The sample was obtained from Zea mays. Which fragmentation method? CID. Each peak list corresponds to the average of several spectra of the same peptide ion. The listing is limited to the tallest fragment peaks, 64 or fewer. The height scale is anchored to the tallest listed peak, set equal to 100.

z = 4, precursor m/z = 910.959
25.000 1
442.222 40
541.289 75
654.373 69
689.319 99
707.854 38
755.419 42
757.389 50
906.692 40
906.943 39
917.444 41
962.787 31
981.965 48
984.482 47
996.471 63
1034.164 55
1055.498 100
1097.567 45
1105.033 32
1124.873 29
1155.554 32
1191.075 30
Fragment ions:
- 689.319: y7
- 917.444: y17++
- 981.965: y18++
- 1055.498: y19++
- 1105.033: y20++
- 1155.554: y21++
- 1191.075: y22++
- 962.787: y27+++
- 996.471: y28+++
- 1034.164: y29+++
- 442.222: b5
- 541.289: b6
- 654.373: b7
- 755.419: b8
- 984.482: b11
- 1097.567: b12
- 906.692: precursor-NH3++++
- 906.943: precursor-NH3++++ iso1
Top hit: LGVGDVITGGDLYATVFENTLMQHHVALPPGSM(+15.99)GK
Estimated confidence: 90%
Competing matches: none
Mods: oxidation on M33; Chemical formula: C161H254N42O50S2; Calculated monoisotopic mass: 3639.8065 Da; Matched intensity: 89%; Bond coverage: 13 of 34; Protein match: V-type proton ATPase catalytic subunit A (P49087); Position in protein: 81-115